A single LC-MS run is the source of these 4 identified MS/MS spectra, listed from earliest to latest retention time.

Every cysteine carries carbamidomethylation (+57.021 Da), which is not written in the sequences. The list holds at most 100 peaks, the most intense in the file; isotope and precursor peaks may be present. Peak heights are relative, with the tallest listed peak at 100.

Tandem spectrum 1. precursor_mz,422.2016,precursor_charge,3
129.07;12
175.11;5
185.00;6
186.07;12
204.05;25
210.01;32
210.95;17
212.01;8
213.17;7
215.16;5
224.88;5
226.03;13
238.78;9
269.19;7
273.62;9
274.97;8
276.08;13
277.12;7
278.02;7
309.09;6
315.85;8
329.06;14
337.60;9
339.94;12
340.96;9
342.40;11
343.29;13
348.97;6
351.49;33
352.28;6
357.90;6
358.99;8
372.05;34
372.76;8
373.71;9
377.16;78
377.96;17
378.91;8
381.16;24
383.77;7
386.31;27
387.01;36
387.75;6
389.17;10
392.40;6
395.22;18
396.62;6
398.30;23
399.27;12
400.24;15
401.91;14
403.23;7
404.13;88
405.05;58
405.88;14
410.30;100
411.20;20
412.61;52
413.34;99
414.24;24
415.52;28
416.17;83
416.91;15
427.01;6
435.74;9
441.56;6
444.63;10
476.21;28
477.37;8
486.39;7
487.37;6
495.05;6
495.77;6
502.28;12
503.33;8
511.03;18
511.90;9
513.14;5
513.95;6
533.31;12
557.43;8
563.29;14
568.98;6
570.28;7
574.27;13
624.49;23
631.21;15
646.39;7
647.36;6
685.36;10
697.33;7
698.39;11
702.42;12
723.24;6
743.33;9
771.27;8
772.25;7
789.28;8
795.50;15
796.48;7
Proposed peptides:
#1 QSHSDFSVTTR, confident
Modified residues: none
Theoretical neutral mass: 1263.5844 Da
Mass error: -1.1 ppm
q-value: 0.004
Measured neutral mass: 1263.583 Da
Interpreted peaks:
m/z 175.11: y1
m/z 276.08: y2
m/z 351.49: b6++
m/z 377.16: y3
m/z 395.22: b7++
m/z 413.34: y7++
m/z 416.17: prec-H2O+++
m/z 444.63: b8++
m/z 476.21: y4
m/z 477.37: y4 isotope
m/z 563.29: y5
m/z 568.98: y10++
m/z 702.42: b6
m/z 789.28: b7

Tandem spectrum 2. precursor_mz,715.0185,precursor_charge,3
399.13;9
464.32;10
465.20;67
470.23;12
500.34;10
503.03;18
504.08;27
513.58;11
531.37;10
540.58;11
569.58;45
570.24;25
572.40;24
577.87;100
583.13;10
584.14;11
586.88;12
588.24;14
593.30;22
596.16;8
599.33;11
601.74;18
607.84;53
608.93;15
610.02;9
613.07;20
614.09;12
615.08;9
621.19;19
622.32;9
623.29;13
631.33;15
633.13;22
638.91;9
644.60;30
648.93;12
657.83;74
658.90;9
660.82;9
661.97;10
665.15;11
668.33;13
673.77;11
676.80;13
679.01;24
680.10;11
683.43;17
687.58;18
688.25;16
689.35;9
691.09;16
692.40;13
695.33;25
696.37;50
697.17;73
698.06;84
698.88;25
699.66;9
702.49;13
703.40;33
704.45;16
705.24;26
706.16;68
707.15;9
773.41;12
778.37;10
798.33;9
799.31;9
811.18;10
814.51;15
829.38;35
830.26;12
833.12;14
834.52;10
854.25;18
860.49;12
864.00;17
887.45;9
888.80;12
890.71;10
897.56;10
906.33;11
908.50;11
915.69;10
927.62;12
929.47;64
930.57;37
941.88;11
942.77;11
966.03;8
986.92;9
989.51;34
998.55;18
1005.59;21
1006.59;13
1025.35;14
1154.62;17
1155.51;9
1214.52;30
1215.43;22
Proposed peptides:
#1 EMGVVDVVCPGAPETAAEALK, confident
Modified residues: only the fixed ones
Theoretical neutral mass: 2142.0337 Da
Mass error: -0.0 ppm
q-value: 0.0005
Measured neutral mass: 2142.034 Da
Interpreted peaks:
m/z 399.13: b4-H2O
m/z 465.20: y9++
m/z 531.37: y5
m/z 572.40: b11++
m/z 577.87: y12++
m/z 607.84: b12++
m/z 631.33: b6
m/z 657.83: y13++
m/z 703.40: y7
m/z 704.45: y7 isotope
m/z 829.38: b8
m/z 830.26: b8 isotope
m/z 864.00: y17++
m/z 929.47: y9
m/z 930.57: y9 isotope
m/z 989.51: b9
m/z 1154.62: y12
m/z 1155.51: y12 isotope
m/z 1214.52: b12
m/z 1215.43: b12 isotope

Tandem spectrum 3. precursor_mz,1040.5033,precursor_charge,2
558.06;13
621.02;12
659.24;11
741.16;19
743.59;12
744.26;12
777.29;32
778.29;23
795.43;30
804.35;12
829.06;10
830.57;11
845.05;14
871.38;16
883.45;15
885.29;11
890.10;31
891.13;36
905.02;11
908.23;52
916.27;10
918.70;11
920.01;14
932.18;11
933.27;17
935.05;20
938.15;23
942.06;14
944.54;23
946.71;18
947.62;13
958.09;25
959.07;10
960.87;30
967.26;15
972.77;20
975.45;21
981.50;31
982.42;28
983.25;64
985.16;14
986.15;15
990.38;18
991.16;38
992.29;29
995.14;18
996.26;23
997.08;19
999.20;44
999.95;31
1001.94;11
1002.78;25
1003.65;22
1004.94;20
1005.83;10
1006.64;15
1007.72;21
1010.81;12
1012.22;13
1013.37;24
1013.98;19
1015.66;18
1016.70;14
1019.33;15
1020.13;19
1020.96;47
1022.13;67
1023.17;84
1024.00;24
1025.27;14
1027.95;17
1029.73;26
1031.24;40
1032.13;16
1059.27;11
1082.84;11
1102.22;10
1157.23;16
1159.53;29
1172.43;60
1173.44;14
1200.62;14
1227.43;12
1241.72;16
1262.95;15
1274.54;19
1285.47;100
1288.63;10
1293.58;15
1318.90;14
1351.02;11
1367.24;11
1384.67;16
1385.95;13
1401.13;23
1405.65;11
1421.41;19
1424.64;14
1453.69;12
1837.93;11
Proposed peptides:
#1 YFQVGTVIEPASEFYSSR, fairly confident
Modified residues: none
Theoretical neutral mass: 2078.9949 Da
Mass error: -1.4 ppm
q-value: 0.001
Measured neutral mass: 2078.992 Da
Interpreted peaks:
m/z 659.24: y5
m/z 777.29: b7-H2O
m/z 795.43: b7
m/z 908.23: b8
m/z 1019.33: b9-H2O
m/z 1031.24: prec-H2O++
m/z 1172.43: y10
m/z 1173.44: y10 isotope
m/z 1274.54: b12-H2O
m/z 1285.47: y11
m/z 1384.67: y12
m/z 1421.41: b13

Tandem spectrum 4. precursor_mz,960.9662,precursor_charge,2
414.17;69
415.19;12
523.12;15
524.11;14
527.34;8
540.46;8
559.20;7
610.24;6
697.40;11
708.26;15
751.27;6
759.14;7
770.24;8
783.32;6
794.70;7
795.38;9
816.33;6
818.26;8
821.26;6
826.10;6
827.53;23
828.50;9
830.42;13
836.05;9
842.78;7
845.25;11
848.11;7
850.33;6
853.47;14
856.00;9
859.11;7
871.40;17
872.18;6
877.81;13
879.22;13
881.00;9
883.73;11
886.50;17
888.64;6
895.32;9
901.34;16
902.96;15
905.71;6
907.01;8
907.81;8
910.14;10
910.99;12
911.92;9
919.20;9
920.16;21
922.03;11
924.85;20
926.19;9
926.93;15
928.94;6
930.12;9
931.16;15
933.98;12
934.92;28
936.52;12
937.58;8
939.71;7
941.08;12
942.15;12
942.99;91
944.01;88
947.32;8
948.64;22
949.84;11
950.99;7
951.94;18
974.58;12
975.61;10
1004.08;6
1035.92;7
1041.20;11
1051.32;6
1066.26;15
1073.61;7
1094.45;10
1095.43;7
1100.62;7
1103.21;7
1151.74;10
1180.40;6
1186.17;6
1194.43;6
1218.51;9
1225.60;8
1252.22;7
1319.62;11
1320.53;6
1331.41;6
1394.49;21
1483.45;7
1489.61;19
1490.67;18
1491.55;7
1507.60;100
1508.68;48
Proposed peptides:
#1 MLIDETDEFGNEIPLGK, confident
Modified residues: none
Theoretical neutral mass: 1919.9186 Da
Mass error: -0.4 ppm
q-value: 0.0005
Measured neutral mass: 1919.918 Da
Interpreted peaks:
m/z 414.17: y4
m/z 415.19: y4 isotope
m/z 527.34: y5
m/z 770.24: y7
m/z 818.26: b7
m/z 827.53: y8
m/z 828.50: y8 isotope
m/z 947.32: b8
m/z 951.94: prec-H2O++
m/z 974.58: y9
m/z 1094.45: b9
m/z 1095.43: b9 isotope
m/z 1218.51: y11
m/z 1319.62: y12
m/z 1320.53: y12 isotope
m/z 1394.49: b12
m/z 1489.61: b13-H2O
m/z 1490.67: b13-H2O isotope
m/z 1507.60: b13
m/z 1508.68: b13 isotope

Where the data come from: The protein sample was treated with trypsin for digestion. MS2 fragmentation method: CID. Fragment masses are of low resolution, good to about 0.5 m/z.